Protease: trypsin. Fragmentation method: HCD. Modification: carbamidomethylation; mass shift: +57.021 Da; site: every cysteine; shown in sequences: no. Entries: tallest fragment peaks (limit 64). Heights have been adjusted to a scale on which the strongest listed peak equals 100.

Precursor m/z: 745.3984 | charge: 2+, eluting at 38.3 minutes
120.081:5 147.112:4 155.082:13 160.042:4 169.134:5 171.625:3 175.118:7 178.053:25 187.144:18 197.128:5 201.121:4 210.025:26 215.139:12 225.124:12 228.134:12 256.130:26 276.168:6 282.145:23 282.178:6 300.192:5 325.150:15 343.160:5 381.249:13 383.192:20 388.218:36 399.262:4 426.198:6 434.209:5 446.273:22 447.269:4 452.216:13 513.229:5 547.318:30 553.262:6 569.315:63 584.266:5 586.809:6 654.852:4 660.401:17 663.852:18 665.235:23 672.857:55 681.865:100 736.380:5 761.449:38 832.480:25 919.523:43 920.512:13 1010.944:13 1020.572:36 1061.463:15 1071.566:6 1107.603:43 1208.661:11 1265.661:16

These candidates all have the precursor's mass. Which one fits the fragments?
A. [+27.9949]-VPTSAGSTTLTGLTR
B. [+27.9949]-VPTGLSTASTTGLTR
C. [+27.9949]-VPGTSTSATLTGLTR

Which one? C, [+27.9949]-VPGTSTSATLTGLTR. Matched b and y ions per candidate: 9 for A, 9 for B and 16 for C.

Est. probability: 0.90
Matched peaks: 175.118 [y1]; 276.168 [y2]; 446.273 [y4]; 547.318 [y5]; 660.401 [y6]; 761.449 [y7]; 832.480 [y8]; 919.523 [y9]; 1020.572 [y10]; 1107.603 [y11]; 1208.661 [y12]; 1265.661 [y13]; 681.865 [y14(2+)]; 225.124 [b2]; 282.145 [b3]; 383.192 [b4]; 672.857 [y14-H2O(2+)]; 452.216 [b5-H2O]; 553.262 [b6-H2O]; 197.128 [a2]; 736.380 [precursor-H2O(2+)]; 155.082 [int PG]; 187.144 [int TL-CO]; 215.139 [int TL]; 256.130 [int PGT]; 343.160 [int PGTS]